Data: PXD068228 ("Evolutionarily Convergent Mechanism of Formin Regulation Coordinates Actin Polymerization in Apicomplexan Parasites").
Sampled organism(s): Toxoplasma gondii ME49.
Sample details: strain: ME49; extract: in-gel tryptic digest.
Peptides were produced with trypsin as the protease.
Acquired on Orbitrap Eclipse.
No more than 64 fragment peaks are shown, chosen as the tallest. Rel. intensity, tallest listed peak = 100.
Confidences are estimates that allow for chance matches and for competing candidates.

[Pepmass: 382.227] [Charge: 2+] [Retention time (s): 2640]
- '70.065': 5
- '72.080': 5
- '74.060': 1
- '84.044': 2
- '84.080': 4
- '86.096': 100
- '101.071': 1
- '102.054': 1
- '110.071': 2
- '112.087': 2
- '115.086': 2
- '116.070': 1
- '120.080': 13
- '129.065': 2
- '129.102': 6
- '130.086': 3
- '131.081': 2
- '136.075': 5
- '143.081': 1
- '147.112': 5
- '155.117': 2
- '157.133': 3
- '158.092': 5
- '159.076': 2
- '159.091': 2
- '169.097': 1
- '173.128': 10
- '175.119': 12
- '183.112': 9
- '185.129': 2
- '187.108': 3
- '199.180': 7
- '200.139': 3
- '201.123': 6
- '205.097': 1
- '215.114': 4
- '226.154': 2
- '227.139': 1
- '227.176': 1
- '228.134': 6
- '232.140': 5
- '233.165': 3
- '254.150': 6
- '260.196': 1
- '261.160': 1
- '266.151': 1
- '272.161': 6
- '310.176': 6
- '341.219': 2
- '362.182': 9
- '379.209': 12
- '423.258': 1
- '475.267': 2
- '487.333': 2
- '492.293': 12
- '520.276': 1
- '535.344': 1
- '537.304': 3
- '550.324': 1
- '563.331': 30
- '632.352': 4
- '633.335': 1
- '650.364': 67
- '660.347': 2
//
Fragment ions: 175.119: y1+; 232.140: y2+; 379.209: y3+; 492.293: y4+; 563.331: y5+; 650.364: y6+; 201.123: b2+; 272.161: b3+; 158.092: y1-NH3+; 215.114: y2-NH3+; 362.182: y3-NH3+; 475.267: y4-NH3+; 632.352: y6-H2O+; 633.335: y6-NH3+; 183.112: b2-H2O+; 254.150: b3-H2O+; 173.128: a2+; 131.081: int(SA-CO); 157.133: int(AL-CO); 159.076: int(SA); 185.129: int(AL); 205.097: int(FG); 233.165: int(LF-CO); 261.160: int(LF); 86.096: imm(L/I); 112.087: imm(R-NH3); 120.080: imm(F)
ID: ISALFGR (99%)
Elemental formula: C35H58N10O9 | Calculated monoisotopic mass: 762.4388 Da | Share of listed intensity explained: 77% | Backbone bonds with an ion: 6 of 6 | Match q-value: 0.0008 | Protein's organism: Toxoplasma gondii